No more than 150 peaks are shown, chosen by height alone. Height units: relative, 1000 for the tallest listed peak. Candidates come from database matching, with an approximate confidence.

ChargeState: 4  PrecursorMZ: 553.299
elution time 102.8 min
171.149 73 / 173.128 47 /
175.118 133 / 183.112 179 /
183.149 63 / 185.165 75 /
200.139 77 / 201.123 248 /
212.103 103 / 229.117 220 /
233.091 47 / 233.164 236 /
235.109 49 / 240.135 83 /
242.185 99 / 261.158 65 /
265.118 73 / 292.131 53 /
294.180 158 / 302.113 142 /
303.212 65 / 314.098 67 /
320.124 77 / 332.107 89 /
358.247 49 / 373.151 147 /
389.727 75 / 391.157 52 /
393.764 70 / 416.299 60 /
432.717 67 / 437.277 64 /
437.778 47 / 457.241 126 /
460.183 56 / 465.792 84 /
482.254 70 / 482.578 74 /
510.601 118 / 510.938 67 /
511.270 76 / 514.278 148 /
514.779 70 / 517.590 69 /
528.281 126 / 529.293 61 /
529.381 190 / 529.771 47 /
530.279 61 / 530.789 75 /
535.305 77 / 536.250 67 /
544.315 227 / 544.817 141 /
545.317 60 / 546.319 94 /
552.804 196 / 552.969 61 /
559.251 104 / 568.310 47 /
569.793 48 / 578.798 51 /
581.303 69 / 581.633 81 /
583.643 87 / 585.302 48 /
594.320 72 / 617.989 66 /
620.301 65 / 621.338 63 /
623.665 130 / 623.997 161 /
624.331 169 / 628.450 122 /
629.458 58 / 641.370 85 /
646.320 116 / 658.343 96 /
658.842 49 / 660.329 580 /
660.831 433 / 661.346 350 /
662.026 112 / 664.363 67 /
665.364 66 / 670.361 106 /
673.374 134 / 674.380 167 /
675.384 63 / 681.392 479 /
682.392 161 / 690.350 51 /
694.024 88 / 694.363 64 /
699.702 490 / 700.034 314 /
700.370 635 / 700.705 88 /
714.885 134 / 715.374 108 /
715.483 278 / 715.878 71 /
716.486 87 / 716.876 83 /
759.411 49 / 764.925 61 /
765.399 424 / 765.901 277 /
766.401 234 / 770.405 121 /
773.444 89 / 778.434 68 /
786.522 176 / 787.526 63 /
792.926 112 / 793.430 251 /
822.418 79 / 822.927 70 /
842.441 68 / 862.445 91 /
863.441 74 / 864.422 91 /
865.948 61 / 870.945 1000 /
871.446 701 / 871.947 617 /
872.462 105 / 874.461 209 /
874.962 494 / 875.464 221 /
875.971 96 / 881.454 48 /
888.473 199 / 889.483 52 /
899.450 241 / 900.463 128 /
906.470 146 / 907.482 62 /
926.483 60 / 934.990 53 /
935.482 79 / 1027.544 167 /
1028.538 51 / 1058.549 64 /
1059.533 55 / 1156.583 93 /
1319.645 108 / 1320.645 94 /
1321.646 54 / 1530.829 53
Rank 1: LDLKPNPLYEKEEIAYFK - secure, 99%
Formula: C105H160N22O30
Monoisotopic mass: 2209.1671 Da
Intensity explained: 52%
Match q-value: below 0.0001
Residues the ladder does not order: F17-K18
Peaks accounted for:
a2	201.12
internal PN	212.10
b2	229.12
internal AY	235.11
internal LK	242.19
y2	294.18
b7^2	389.73
y3	457.24
y12^3	510.60
y12^3 M+1	510.94
y12^3 M+2	511.27
y8^2	514.28
y8^2 M+1	514.78
y4	528.28
y9-H2O^2	569.79
y9^2	578.80
internal PNPLY	585.30
y15^3	623.67
y15^3 M+1	624.00
y15^3 M+2	624.33
y5	641.37
y10^2	660.33
y10^2 M+1	660.83
y16^3	661.35
b6-NH3	664.36
b6	681.39
b6 M+1	682.39
y17^3	699.70
y17^3 M+1	700.03
y17^3 M+2	700.37
y17^3 M+3	700.71
y11^2	716.88
y12^2	765.40
y12^2 M+1	765.90
y12^2 M+2	766.40
y6	770.41
b7	778.43
y13^2	822.42
y13^2 M+1	822.93
y14-NH3^2	862.45
y14^2	870.95
y14^2 M+1	871.45
y14^2 M+2	871.95
y7-H2O	881.45
y7	899.45
y15-NH3^2	926.48
y15^2	934.99
y8	1027.54
y9	1156.58
y10	1319.65
y10 M+1	1320.65
y10 M+2	1321.65

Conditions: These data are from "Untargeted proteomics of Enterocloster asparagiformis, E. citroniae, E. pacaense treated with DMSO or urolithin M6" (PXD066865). Sample details: material: cell lysate; treatment: vehicle (DMSO); time: 4 h. Digestion: trypsin. Acquired on Orbitrap Fusion.